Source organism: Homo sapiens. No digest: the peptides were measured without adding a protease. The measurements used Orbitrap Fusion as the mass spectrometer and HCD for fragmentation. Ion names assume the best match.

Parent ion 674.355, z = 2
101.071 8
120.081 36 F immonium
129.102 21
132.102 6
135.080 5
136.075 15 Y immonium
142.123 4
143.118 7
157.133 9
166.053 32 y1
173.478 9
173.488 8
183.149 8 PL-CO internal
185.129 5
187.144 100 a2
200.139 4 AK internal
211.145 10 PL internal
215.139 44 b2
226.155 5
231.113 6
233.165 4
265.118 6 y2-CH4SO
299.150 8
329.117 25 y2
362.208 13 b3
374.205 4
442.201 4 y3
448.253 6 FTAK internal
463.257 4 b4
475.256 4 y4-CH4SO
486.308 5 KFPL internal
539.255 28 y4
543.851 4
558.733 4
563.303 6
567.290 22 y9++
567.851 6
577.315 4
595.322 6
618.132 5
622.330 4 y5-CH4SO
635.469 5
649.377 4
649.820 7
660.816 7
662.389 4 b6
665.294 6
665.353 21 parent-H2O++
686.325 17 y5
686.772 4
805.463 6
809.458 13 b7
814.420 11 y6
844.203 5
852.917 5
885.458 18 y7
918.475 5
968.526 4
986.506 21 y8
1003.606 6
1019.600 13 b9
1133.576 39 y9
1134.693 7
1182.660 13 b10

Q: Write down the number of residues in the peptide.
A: Residues: 11.

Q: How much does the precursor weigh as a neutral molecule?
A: With 1.00728 as the proton mass, (m/z − 1.00728) × 2 = 1346.695 Da.

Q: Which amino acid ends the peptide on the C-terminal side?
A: It is methionine (M).

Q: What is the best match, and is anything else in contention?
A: TLFTAKFPLYM[+15.9949] (confidence 99%)

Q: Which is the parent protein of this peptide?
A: Rab GTPase-activating protein 1 (RABGAP1, Q9Y3P9), residues 730 to 740.

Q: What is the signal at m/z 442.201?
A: The peak at m/z 442.201 is assigned to y3, which represents the last 3 residues (LYM), charge 1+.